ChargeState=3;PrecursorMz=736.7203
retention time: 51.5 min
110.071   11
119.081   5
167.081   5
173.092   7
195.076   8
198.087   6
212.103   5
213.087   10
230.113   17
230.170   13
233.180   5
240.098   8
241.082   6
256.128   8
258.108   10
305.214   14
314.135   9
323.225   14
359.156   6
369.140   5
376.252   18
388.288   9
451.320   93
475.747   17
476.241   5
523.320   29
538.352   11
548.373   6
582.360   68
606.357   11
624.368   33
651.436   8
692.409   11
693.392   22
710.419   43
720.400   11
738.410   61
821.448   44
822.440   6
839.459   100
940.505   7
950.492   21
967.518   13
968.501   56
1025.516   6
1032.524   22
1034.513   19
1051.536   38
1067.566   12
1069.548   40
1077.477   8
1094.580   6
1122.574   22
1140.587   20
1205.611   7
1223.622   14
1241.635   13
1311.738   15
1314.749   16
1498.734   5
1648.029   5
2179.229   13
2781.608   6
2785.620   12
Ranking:
- (tmtpro)-AFTNTETATQEQMK(tmtpro) (firm)
Modifications: a TMTpro tag on the N-terminus and a TMTpro tag on K14 | Formula: C82[13C]14H156N20[15N]4O32S | Bonds covered: 12 of 13 | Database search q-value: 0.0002 | From protein: Sterile alpha motif domain containing 9 like (Samd9l, A0A8I6AKY8) | Residues: 197-210 | Species: Rattus norvegicus | Observed mass: 2207.139 Da
Matched peaks: 839.459 b5 | 451.320 y1 | 582.360 y2 | 738.410 b4 | 968.501 b6 | 821.448 b5-18 | 710.419 y3 | 1069.548 b7 | 1051.536 b7-18 | 624.368 b3 | 523.320 b2 | 693.392 y3-17 | 1122.574 b8-18 | 950.492 b6-18 | 1140.587 b8 | 376.252 b1 | 475.747 y5-17^2 | 230.113 internal TQ | 305.214 tag ion | 1223.622 b9-18 | 967.518 y5 | 1241.635 b9 | 692.409 y3-18 | 606.357 b3-18 | 720.400 b4-18 | 258.108 internal QE | 240.098 internal QE-18 | 173.092 internal TA | 940.505 a6 | 359.156 internal TQE | 212.103 internal TQ-18 | 1498.734 b11

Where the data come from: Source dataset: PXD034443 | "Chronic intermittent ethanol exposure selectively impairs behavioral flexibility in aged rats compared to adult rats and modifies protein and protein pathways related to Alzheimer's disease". Derived from Rattus norvegicus. Sample conditions: material: hippocampus; time: young adult (8 weeks old at start); tmt mix: ethanol gavage and water gavage rats; fraction: 24. Digested with trypsin. Acquired on Q Exactive HF.